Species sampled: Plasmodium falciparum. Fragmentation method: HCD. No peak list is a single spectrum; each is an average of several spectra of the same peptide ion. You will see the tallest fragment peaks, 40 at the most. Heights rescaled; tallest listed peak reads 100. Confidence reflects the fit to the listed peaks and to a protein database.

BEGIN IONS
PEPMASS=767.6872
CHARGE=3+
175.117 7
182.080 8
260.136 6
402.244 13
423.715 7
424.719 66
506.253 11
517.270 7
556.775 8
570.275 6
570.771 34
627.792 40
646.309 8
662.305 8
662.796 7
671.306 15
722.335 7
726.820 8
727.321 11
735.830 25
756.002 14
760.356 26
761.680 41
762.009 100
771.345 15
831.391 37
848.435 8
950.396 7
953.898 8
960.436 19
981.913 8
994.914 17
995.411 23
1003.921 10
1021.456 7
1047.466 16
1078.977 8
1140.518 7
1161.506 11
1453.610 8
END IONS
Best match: [iTRAQ4plex]-DNK[iTRAQ4plex]SDYENSEANEDNIR
Est. probability: 99%
Modified residues: an iTRAQ 4-plex tag on the N-terminus and an iTRAQ 4-plex tag on K3
Molecular formula: C87[13C]6H145N27[15N]2O39
Calculated mass: 2300.0396 Da
Matched intensity: 82%
Backbone bonds with an ion: 12 of 16
Residues whose order the peaks leave open: N2-D5, N15-I16
Peak labels: parent-NH3+++ 762.009 | b5++ 424.719 | parent-H2O+++ 761.680 | b8++ 627.792 | y7 831.391 | b7++ 570.771 | y6 760.356 | b10++ 735.830 | y8 960.436 | y9 1047.466 | b9++ 671.306 | b11++ 771.345 | y3 402.244 | y10 1161.506 | y12++ 727.321 | b6++ 506.253 | b10-H2O++ 726.820 | b5 848.435 | y5 646.309 | y12 1453.610 | b9-H2O++ 662.305 | y4 517.270 | b14++ 950.396 | y1 175.117 | b9-NH3++ 662.796 | y16++ 1021.456 | b7 1140.518 | b1 260.136